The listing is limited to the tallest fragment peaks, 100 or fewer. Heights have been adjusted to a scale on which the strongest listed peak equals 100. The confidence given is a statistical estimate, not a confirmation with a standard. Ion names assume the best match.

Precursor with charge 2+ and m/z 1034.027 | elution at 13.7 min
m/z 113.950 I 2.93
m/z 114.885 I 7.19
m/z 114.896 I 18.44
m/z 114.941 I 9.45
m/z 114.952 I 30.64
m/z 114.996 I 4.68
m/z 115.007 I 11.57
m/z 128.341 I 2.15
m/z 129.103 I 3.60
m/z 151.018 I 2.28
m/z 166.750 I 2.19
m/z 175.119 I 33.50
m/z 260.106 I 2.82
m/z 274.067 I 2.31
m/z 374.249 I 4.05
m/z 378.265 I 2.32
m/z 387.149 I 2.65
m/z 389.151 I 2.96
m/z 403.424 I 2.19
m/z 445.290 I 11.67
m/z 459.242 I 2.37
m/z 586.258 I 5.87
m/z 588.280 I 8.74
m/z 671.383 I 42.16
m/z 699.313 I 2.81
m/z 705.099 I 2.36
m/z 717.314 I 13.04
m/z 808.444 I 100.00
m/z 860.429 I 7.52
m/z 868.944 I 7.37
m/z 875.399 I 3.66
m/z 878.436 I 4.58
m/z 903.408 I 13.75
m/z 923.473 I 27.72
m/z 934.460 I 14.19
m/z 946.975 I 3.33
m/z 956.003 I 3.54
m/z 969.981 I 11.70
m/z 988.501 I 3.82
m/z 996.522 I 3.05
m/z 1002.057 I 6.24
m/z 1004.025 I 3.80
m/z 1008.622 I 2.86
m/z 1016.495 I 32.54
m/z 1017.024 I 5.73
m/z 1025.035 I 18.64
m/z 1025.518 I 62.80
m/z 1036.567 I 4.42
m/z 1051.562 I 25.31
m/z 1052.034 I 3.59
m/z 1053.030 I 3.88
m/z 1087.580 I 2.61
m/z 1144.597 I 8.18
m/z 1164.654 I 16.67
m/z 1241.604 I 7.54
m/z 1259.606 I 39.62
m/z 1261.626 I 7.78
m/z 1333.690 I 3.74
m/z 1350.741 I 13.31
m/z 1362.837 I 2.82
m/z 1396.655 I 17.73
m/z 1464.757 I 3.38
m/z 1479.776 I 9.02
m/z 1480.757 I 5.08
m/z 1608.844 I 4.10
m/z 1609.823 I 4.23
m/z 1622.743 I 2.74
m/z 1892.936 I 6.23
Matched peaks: 175.119 = y1, 260.106 = MQ internal, 374.249 = y3, 387.149 = QEE internal, 389.151 = MQE internal, 445.290 = y4, 459.242 = b4, 588.280 = b5, 671.383 = y6, 699.313 = b6-H2O, 717.314 = b6, 808.444 = y7, 860.429 = y14-NH3^2, 868.944 = y14^2, 903.408 = b7, 923.473 = y8, 934.460 = y15^2, 946.975 = b16^2, 969.981 = y16^2, 988.501 = a8, 1016.495 = b8, 1025.035 = prec-H2O^2, 1025.518 = prec-NH3^2, 1051.562 = y9, 1144.597 = b9, 1164.654 = y10, 1241.604 = b10-H2O, 1259.606 = b10, 1333.690 = y11-NH3, 1350.741 = y11, 1396.655 = b11, 1479.776 = y12, 1608.844 = y13, 1622.743 = b13, 1892.936 = b16
Putative peptide: KAMQEEWLKDHPEAAKR
Assignment confidence: 0.99
Elemental formula: C90H143N27O27S
Calculated monoisotopic mass: 2066.0367 Da
Explained intensity: 76%
Bond coverage: 14 of 16
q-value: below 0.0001
Neutral mass: 2066.039 Da
Residues whose order the peaks leave open: P12-E13, A15-K16

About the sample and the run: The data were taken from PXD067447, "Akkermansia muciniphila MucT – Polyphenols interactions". Sample from Akkermansia muciniphila ATCC BAA-835. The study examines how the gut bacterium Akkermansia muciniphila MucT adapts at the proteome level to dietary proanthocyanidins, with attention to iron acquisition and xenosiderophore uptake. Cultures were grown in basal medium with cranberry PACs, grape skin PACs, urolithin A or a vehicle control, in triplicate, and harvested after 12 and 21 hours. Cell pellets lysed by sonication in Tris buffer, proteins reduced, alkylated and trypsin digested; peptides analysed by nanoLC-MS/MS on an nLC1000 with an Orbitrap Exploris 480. Sample conditions: strain: MucT (ATCC BAA-835); material: cells; medium: basal medium; treatment: vehicle control; time: 12 h. The digest was prepared with trypsin. Mass spectrometer: Orbitrap Exploris 480. Fragmentation method: HCD.